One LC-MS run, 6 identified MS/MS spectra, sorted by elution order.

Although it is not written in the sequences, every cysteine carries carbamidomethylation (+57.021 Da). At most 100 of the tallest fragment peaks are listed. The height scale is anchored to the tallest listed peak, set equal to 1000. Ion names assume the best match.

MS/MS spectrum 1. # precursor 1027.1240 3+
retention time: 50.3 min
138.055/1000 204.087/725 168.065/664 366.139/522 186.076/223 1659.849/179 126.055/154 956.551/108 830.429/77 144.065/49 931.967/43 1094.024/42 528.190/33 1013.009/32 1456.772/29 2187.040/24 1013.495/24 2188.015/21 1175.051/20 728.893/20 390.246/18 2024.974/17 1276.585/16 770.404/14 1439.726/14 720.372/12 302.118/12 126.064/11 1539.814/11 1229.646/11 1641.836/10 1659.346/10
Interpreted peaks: 390.25 -> y3 +SKR, 956.55 -> y9, 1229.65 -> y12 +GTD, 138.06 -> HexNAc fragment oxonium, 144.07 -> HexNAc fragment oxonium, 168.07 -> HexNAc-2H2O oxonium, 186.08 -> HexNAc-H2O oxonium, 204.09 -> HexNAc oxonium, 366.14 -> HexHexNAc oxonium, 528.19 -> Hex2HexNAc oxonium, 728.89 -> Y0^2, 830.43 -> Y1^2, 931.97 -> Y2^2, 1013.01 -> Y3^2, 1094.02 -> Y4^2, 1175.05 -> Y5^2, 1456.77 -> Y0, 1659.85 -> Y1, 2024.97 -> Y3, 2187.04 -> Y4
Proposed peptide: LN(+1622.58)GTDPIVAADSKR
Certainty: 90%
Modifications: an N-glycan of composition HexNAc4Hex5 on N2 | Protein's organism: Mus musculus

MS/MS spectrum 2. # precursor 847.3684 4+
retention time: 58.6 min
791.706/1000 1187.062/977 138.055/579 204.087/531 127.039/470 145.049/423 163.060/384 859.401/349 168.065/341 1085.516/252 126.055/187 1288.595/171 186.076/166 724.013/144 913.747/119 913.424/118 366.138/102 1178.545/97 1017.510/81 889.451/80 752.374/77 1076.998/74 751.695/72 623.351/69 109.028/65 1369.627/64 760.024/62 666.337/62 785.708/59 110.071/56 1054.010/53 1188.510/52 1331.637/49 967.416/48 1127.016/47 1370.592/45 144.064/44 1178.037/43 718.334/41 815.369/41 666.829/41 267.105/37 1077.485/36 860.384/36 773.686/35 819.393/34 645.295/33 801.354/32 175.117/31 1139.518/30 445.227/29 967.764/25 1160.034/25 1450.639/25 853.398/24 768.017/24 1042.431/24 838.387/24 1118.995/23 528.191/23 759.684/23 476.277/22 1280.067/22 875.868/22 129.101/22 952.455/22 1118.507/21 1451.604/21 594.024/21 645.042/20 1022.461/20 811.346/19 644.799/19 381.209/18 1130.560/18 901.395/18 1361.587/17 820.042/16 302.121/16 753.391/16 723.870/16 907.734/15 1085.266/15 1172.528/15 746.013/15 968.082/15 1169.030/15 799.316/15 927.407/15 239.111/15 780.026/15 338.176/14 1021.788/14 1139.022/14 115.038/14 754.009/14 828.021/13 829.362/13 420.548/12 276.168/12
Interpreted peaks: 175.12 -> y1 +R, 276.17 -> y2 +T, 476.28 -> y4 +SL, 623.35 -> y5 +F, 889.45 -> y7 +HE, 445.23 -> y7^2, 1017.51 -> y8 +Q, 666.34 -> y11^2 +NSI, 952.46 -> y16^2, 267.11 -> b2 +HE, 239.11 -> a2, 138.06 -> HexNAc fragment oxonium, 144.06 -> HexNAc fragment oxonium, 168.07 -> HexNAc-2H2O oxonium, 186.08 -> HexNAc-H2O oxonium, 204.09 -> HexNAc oxonium, 366.14 -> HexHexNAc oxonium, 528.19 -> Hex2HexNAc oxonium, 594.02 -> Y1^4, 644.80 -> Y2^4, 724.01 -> Y0^3, 791.71 -> Y1^3, 859.40 -> Y2^3, 913.42 -> Y3^3, 1085.52 -> Y0^2, 1187.06 -> Y1^2, 1288.60 -> Y2^2, 1369.63 -> Y3^2, 1450.64 -> Y4^2, 110.07 -> H immonium
Proposed peptide: HEN(+1216.42)NTKDNSIQHEFSLTR
Certainty: 90%
Modifications: an N-glycan of composition HexNAc2Hex5 on N3 | Protein's organism: Mus musculus

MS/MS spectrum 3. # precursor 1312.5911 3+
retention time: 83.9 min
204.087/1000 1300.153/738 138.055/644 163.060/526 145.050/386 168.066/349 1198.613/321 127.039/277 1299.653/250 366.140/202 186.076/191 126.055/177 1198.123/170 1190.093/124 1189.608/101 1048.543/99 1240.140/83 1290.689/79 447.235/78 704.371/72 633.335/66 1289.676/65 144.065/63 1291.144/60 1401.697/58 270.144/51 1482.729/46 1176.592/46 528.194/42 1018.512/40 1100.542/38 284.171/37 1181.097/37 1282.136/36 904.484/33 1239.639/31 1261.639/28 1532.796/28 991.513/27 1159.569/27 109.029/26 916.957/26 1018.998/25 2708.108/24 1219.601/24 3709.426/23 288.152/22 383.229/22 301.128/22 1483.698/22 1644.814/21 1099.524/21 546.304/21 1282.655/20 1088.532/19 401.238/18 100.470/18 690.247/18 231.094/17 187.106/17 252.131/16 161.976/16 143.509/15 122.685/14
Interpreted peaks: 284.17 -> y2 +HK, 447.24 -> y3 +Y, 546.30 -> y4 +V, 633.34 -> y5 +S, 704.37 -> y6 +A, 904.48 -> y8 +TV, 991.51 -> y9 +S, 1048.54 -> y10 +G, 1176.59 -> y11 +Q, 1289.68 -> y12 +L, 1532.80 -> y15 +GSV, 187.11 -> b2 +VS, 288.15 -> b3 +T, 401.24 -> b4 +L, 1159.57 -> y11-NH3, 270.14 -> b3-H2O, 383.23 -> b4-H2O, 1088.53 -> b11-H2O, 138.06 -> HexNAc fragment oxonium, 144.07 -> HexNAc fragment oxonium, 168.07 -> HexNAc-2H2O oxonium, 186.08 -> HexNAc-H2O oxonium, 204.09 -> HexNAc oxonium, 366.14 -> HexHexNAc oxonium, 528.19 -> Hex2HexNAc oxonium, 1198.12 -> Y0^2, 1299.65 -> Y1^2, 301.13 -> internal YH, 1290.69 -> y12+i, 1300.15 -> Y1^2+i
Proposed peptide: VSTLYANN(+1540.53)GSVLQGSTVASVYHK
Certainty: 90%
Modifications: an N-glycan of composition HexNAc2Hex7 on N8 | Protein's organism: Mus musculus

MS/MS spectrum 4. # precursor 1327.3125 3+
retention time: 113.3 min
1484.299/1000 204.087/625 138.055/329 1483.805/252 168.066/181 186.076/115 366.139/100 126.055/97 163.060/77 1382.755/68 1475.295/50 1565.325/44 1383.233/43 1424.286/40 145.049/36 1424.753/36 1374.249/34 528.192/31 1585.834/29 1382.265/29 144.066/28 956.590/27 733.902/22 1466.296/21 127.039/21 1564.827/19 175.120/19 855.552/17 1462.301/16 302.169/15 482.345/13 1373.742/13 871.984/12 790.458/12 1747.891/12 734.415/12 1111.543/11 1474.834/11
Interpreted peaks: 175.12 -> y1 +R, 482.35 -> b4, 855.55 -> b7 +PYL, 956.59 -> b8 +T, 733.90 -> b13^2, 790.46 -> b14^2 +L, 871.98 -> b15^2 +Y, 138.06 -> HexNAc fragment oxonium, 144.07 -> HexNAc fragment oxonium, 168.07 -> HexNAc-2H2O oxonium, 186.08 -> HexNAc-H2O oxonium, 204.09 -> HexNAc oxonium, 366.14 -> HexHexNAc oxonium, 528.19 -> Hex2HexNAc oxonium, 1382.27 -> Y0^2, 1483.81 -> Y1^2, 1382.76 -> Y0^2+i
Proposed peptide: VILRPYLTPNNQGLYIFQGN(+1216.42)STVR
Certainty: 90%
Modifications: an N-glycan of composition HexNAc2Hex5 on N20 | Protein's organism: Mus musculus

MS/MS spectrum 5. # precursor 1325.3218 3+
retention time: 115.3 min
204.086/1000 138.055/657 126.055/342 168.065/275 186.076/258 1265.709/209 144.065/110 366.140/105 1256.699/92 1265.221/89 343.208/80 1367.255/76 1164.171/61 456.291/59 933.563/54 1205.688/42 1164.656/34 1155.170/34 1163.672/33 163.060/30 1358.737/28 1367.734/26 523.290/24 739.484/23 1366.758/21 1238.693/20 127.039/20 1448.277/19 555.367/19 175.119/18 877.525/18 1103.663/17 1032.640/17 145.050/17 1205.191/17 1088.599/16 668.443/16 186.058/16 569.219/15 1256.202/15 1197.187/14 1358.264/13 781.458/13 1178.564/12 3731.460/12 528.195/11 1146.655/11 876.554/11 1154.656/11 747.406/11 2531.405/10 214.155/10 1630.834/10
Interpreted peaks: 175.12 -> y1 +R, 343.21 -> y3 +PA, 456.29 -> y4 +L, 555.37 -> y5 +V, 668.44 -> y6 +L, 739.48 -> y7 +A, 876.55 -> y8 +H, 933.56 -> y9 +G, 1032.64 -> y10 +V, 1103.66 -> y11 +A, 781.46 -> b7, 523.29 -> b5-NH3, 877.53 -> b8-NH3, 1205.69 -> b11-H2O, 214.16 -> a2, 138.06 -> HexNAc fragment oxonium, 144.07 -> HexNAc fragment oxonium, 168.07 -> HexNAc-2H2O oxonium, 186.08 -> HexNAc-H2O oxonium, 204.09 -> HexNAc oxonium, 366.14 -> HexHexNAc oxonium, 528.20 -> Hex2HexNAc oxonium, 1163.67 -> Y0^2, 1265.22 -> Y1^2, 1366.76 -> Y2^2, 1164.17 -> Y0^2+i
Proposed peptide: QLINALQINNTAVGHALVLPAR with an N-glycan of about 1648 Da, composition not settled
Certainty: 90%

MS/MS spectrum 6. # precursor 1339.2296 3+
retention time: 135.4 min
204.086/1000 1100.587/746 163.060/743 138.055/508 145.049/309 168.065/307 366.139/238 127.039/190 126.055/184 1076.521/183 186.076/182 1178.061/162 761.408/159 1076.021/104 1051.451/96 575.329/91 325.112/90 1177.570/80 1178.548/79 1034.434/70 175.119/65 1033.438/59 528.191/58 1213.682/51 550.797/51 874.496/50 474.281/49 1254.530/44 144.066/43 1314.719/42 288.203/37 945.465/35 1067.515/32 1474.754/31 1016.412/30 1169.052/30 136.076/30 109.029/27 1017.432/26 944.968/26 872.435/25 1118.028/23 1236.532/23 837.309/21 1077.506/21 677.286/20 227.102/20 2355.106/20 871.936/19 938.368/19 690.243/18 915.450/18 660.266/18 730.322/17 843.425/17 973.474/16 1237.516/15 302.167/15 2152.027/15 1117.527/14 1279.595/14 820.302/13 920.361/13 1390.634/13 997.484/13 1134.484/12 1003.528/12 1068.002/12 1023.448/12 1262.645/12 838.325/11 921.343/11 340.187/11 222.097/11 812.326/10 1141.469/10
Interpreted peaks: 175.12 -> y1 +R, 288.20 -> y2 +L, 474.28 -> y3 +W, 575.33 -> y4 +T, 761.41 -> y5 +W, 874.50 -> y6 +I, 1003.53 -> y7 +E, 1100.59 -> y8 +P, 550.80 -> y8^2, 1213.68 -> y9 +I, 1314.72 -> y10 +T, 1474.75 -> y11 +C, 843.43 -> y13^2 +PN, 871.94 -> y14^2 +G, 915.45 -> y15^2 +S, 677.29 -> b7, 837.31 -> b8 +C, 938.37 -> b9 +T, 1051.45 -> b10 +I, 1390.63 -> b13 +PEI, 660.27 -> b7-NH3, 920.36 -> b9-H2O, 921.34 -> b9-NH3, 1033.44 -> b10-H2O, 1034.43 -> b10-NH3, 1023.45 -> a10, 138.06 -> HexNAc fragment oxonium, 144.07 -> HexNAc fragment oxonium, 168.07 -> HexNAc-2H2O oxonium, 186.08 -> HexNAc-H2O oxonium, 204.09 -> HexNAc oxonium, 366.14 -> HexHexNAc oxonium, 528.19 -> Hex2HexNAc oxonium, 1076.02 -> Y0^2, 1177.57 -> Y1^2, 227.10 -> internal PE, 340.19 -> internal IPE, 136.08 -> Y immonium, 872.44 -> y14^2+i, 1076.52 -> Y0^2+i
Proposed peptide: TGYSGPN(+1864.63)CTIPEIWTWLR
Certainty: 90%
Modifications: an N-glycan of composition HexNAc2Hex9 on N7 | Protein's organism: Mus musculus

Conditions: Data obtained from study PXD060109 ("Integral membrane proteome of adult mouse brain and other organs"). The sample was taken from Mus musculus. The proteins underwent trypsin digestion.